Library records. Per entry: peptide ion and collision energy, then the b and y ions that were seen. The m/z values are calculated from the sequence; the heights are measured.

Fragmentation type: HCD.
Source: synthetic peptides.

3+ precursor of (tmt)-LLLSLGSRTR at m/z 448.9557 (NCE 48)
175.119 27 y1
260.154 2 y4(2+)
276.167 12 y2
288.664 3 y5(2+)
343.254 100 b1
345.206 3 y6(2+)
388.722 5 y7(2+)
432.268 2 y3
445.264 4 y8(2+)
456.338 85 b2
501.806 4 y9(2+)
519.300 3 y4
569.422 21 b3
576.321 6 y5
656.454 7 b4
689.405 2 y6
776.437 4 y7
889.521 2 y8

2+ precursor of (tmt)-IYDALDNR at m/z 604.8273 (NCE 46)
175.119 40 y1
289.162 100 y2
343.254 25 b1
404.189 3 y3
506.318 10 b2
517.273 2 y4
588.310 21 y5
621.345 66 b3
692.382 17 b4
703.337 2 y6
805.466 2 b5
866.400 2 y7
920.493 2 b6

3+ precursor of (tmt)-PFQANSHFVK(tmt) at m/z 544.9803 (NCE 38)
376.276 72 y1
380.239 20 y4(2+)
423.755 5 y5(2+)
474.291 17 b2
475.344 100 y2
506.264 21 b7(2+)
516.295 1 y7(2+)
579.798 7 b8(2+)
602.350 29 b3
622.413 99 y3
629.333 2 b9(2+)
673.387 23 b4
759.471 12 y4
787.430 31 b5
874.462 37 b6
960.546 2 y6
1011.521 2 b7
1031.583 2 y7

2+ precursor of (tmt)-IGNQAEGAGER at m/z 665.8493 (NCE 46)
175.119 100 y1
304.162 6 y2
343.254 29 b1
361.183 8 y3
400.276 21 b2
432.220 13 y4
489.242 65 y5
514.319 40 b3
618.284 7 y6
642.377 48 b4
689.321 13 y7
713.414 23 b5
842.457 14 b6
899.478 17 b7
988.444 20 y10

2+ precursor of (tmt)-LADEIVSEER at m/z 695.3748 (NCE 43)
175.119 100 y1
304.162 76 y2
343.254 36 b1
414.291 14 b2
433.204 5 y3
520.236 8 y4
529.318 52 b3
619.305 6 y5
658.361 63 b4
732.389 10 y6
771.445 28 b5
861.431 21 y7
870.513 7 b6
957.545 3 b7
976.458 4 y8
1047.495 9 y9
1086.588 1 b8

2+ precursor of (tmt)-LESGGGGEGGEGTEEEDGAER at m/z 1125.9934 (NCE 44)
175.119 49 y1
304.162 4 y2
343.254 33 b1
375.199 4 y3
432.220 100 y4
472.297 28 b2
547.247 10 y5
559.329 10 b3
616.350 9 b4
673.372 7 b5
676.290 8 y6
730.393 9 b6
787.415 10 b7
805.332 6 y7
916.457 9 b8
934.375 2 y8
973.479 6 b9
1030.500 7 b10
1092.444 8 y10
1159.543 4 b11
1216.564 1 b12
1335.530 4 y13
1779.690 1 y19

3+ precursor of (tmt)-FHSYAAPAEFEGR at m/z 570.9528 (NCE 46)
175.119 56 y1
232.140 52 y2
257.652 85 b2(2+)
301.168 69 b3(2+)
361.183 9 y3
377.239 100 b1
382.700 10 b4(2+)
418.219 11 b5(2+)
508.251 26 y4
514.298 77 b2
601.330 51 b3
637.294 20 y5
708.331 38 y6
764.393 13 b4
805.384 32 y7
835.430 6 b5
876.421 5 y8
947.458 3 y9

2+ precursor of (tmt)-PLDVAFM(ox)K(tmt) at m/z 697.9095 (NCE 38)
327.223 2 b1
376.276 25 y1
440.307 20 b2
523.311 4 y2
555.334 100 b3
654.402 28 b4
670.380 6 y3
725.440 29 b5
741.417 6 y4
840.485 8 y5
872.508 13 b6
1019.543 2 b7
1068.596 1 y7

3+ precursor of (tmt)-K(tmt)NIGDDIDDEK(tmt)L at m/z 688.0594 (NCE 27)
132.102 3 y1
294.218 5 b1(2+)
351.239 9 b2(2+)
407.781 19 b3(2+)
436.292 7 b4(2+)
489.360 15 y2
493.805 88 b5(2+)
551.319 100 b6(2+)
587.428 6 b1
607.861 21 b7(2+)
618.402 27 y3
665.374 52 b8(2+)
722.888 54 b9(2+)
733.429 28 y4
787.409 14 b10(2+)
848.456 18 y5
961.540 21 y6
1076.567 24 y7
1248.616 7 y9

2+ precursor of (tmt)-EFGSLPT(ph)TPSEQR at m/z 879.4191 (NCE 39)
175.119 39 y1
303.178 47 y2
359.213 77 b1
432.220 5 y3
506.281 18 b2
519.252 4 y4
563.303 26 b3
616.305 30 y5
650.335 100 b4
717.353 14 y6
763.419 64 b5

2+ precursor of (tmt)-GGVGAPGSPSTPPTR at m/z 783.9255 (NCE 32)
175.119 15 y1
287.192 11 b1
344.213 16 b2
373.219 4 y3
443.282 35 b3
470.272 41 y4
498.759 2 y10(2+)
500.303 30 b4
571.340 95 b5
658.352 2 y6
725.414 6 b7
755.405 19 y7
812.446 32 b8
842.437 4 y8
899.458 7 y9
996.511 100 y10
1067.548 12 y11
1097.579 42 b11
1124.569 41 y12
1223.638 6 y13
1280.659 9 y14

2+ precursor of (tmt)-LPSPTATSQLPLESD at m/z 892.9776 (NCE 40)
134.045 31 y1
221.077 17 y2
343.254 100 b1
350.119 7 y3
527.339 68 b3
560.256 31 y5
673.340 3 y6
725.440 42 b5
796.477 50 b6
897.524 22 b7
984.556 25 b8
1112.615 50 b9
1225.699 12 b10

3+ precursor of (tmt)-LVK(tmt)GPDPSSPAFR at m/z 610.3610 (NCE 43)
175.119 34 y1
322.187 4 y2
343.254 40 b1
393.224 2 y3
400.294 9 b3(2+)
428.805 9 b4(2+)
442.323 19 b2
490.277 13 y4
534.845 53 b6(2+)
577.309 5 y5
626.887 2 b8(2+)
664.341 3 y6
670.403 1 b9(2+)
761.394 100 y7
799.581 1 b3
973.474 1 y9
1030.495 3 y10
1068.682 2 b6

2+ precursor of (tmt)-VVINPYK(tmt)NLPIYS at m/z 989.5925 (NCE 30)
269.113 5 y2
329.239 26 b1
428.307 28 b2
479.250 14 y4
541.391 22 b3
592.334 2 y5
636.908 12 b7(2+)
655.434 28 b4
662.379 1 y9(2+)
693.929 40 b8(2+)
750.471 100 b9(2+)
752.487 1 b5
798.997 8 b10(2+)
855.540 41 b11(2+)
915.550 3 b6
937.071 20 b12(2+)
1063.635 2 y7
1272.808 1 b7
1323.751 6 y9
1386.851 2 b8
1437.794 2 y10
1499.935 3 b9
1550.878 1 y11